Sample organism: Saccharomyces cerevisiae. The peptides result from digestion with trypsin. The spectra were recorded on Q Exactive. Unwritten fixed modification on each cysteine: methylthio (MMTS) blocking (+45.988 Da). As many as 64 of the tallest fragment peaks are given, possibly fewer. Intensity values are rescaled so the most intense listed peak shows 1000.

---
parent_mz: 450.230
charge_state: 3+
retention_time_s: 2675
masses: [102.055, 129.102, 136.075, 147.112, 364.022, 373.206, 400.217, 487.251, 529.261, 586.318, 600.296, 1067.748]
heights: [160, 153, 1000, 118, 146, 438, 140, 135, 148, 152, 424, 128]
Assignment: KAEAEAYVNPEK
Match confidence: 0.99
Bonds covered: 7 of 11 | Order taken from the database: K1-A4, P10-E11
Interpreted peaks: 136.08 = imm. Y | 373.21 = y3 | 600.30 = b6 | 102.06 = imm. E | 129.10 = y1-H2O | 586.32 = y5 | 529.26 = b5 | 400.22 = b4 | 487.25 = y4 | 147.11 = y1